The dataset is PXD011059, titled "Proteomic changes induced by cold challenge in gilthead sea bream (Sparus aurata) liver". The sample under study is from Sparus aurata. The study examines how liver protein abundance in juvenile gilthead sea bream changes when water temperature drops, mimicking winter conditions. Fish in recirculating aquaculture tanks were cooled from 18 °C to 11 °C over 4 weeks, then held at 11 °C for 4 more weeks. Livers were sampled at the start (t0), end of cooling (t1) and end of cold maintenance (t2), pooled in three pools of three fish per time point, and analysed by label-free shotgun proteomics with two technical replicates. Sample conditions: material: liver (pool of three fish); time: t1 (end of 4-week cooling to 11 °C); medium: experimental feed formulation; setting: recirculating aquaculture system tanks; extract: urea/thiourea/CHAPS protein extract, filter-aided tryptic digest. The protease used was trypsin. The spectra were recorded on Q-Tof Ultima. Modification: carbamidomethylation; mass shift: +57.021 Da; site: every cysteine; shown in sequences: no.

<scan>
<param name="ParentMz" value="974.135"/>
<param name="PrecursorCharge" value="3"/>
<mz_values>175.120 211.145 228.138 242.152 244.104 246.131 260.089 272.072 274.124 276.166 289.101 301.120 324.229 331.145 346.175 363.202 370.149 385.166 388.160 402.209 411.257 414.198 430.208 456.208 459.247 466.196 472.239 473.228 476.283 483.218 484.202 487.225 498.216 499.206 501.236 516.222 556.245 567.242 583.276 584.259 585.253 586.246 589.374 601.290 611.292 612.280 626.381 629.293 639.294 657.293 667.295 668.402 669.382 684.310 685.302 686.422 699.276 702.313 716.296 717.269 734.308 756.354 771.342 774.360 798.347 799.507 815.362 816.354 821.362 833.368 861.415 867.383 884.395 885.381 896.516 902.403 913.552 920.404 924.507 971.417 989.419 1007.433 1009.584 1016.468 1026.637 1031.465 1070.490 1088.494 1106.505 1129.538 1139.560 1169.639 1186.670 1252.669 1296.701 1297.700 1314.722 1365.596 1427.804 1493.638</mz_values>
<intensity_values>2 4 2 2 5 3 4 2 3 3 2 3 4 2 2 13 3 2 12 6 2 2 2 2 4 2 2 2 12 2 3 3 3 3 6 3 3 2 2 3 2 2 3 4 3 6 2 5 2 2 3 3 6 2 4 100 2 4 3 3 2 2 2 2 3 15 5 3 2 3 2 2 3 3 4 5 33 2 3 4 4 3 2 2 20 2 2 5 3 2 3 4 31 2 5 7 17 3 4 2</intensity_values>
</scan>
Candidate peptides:
1. VSGWGNTMSSVSGDQLQCLNIPILSTR (firm, 99%)
Elemental formula: C123H202N36O42S2; Theoretical neutral mass: 2919.4219 Da; Share of listed intensity explained: 69%; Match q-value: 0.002; Neutral mass: 2919.383 Da; Stretches of unproven order: V1-W4, N6-T7, S12-D14
Marked peaks:
* 175.120 = y1
* 211.145 = IP internal
* 228.138 = LN internal
* 242.152 = QL internal
* 260.089 = SGD internal
* 274.124 = CL internal
* 276.166 = y2
* 324.229 = IPI internal
* 346.175 = y3-NH3
* 363.202 = y3
* 388.160 = SGWG internal
* 414.198 = GDQL internal
* 430.208 = b4
* 476.283 = y4
* 487.225 = b5
* 589.374 = y5
* 668.402 = y6-H2O
* 669.382 = y6-NH3
* 684.310 = b7-H2O
* 685.302 = b7-NH3
* 686.422 = y6
* 702.313 = b7
* 799.507 = y7
* 815.362 = b8-H2O
* 833.368 = b8
* 896.516 = y8-NH3
* 913.552 = y8
* 920.404 = b9
* 989.419 = b10-H2O
* 1007.433 = b10
* 1026.637 = y9
* 1088.494 = b11-H2O
* 1106.505 = b11
* 1169.639 = y10-NH3
* 1186.670 = y10
* 1296.701 = y11-H2O
* 1297.700 = y11-NH3
* 1314.722 = y11
* 1365.596 = b14
* 1427.804 = y12
* 1493.638 = b15